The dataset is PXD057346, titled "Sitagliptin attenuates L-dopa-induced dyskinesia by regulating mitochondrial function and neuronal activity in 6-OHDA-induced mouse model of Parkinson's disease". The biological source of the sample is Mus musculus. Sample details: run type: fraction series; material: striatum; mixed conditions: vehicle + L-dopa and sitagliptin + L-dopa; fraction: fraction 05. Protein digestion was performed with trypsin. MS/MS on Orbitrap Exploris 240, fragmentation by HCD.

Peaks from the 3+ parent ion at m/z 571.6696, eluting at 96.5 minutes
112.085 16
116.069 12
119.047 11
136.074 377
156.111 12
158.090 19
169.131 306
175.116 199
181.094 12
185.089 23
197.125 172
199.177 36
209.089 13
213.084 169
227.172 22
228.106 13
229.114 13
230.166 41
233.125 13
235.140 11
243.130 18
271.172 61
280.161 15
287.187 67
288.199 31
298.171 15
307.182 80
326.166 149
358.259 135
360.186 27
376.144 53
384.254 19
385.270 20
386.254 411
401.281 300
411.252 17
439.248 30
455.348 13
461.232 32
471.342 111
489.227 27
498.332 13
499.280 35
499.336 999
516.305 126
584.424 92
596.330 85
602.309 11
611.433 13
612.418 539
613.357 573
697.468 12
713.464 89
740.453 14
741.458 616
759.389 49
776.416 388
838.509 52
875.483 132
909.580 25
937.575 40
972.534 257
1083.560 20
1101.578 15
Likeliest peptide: (+229.16)-GVLIEPVYPDIIR
Probability: 99%
Also possible: n/a
Modified residues: a TMT 6/10/11-plex tag on the N-terminus
Theoretical neutral mass: 1712.0075 Da
Explained intensity: 96%
Backbone bonds with an ion: 12 of 12
Protein's organism: Mus musculus
Matched peaks: 175.116 = y1; 288.199 = y2; 401.281 = y3; 516.305 = y4; 613.357 = y5; 307.182 = y5^2+; 776.416 = y6; 875.483 = y7; 972.534 = y8; 1101.578 = y9; 287.187 = b1; 386.254 = b2; 499.336 = b3; 612.418 = b4; 741.458 = b5; 838.509 = b6; 937.575 = b7; 158.090 = y1-NH3; 271.172 = y2-NH3; 384.254 = y3-NH3; 499.280 = y4-NH3; 596.330 = y5-NH3; 759.389 = y6-NH3; 1083.560 = y9-H2O; 358.259 = a2; 471.342 = a3; 584.424 = a4; 713.464 = a5; 909.580 = a7; 169.131 = int. PV-CO; 185.089 = int. PD-CO; 197.125 = int. PV; 199.177 = int. LI-CO; 213.084 = int. PD; 227.172 = int. LI; 229.114 = int. DI; 243.130 = int. IE; 326.166 = int. EPV; 360.186 = int. PVY; 376.144 = int. YPD; 439.248 = int. IEPV; 489.227 = int. EPVY; 112.085 = immonium R-NH3; 136.074 = immonium Y; 230.166 = intact tag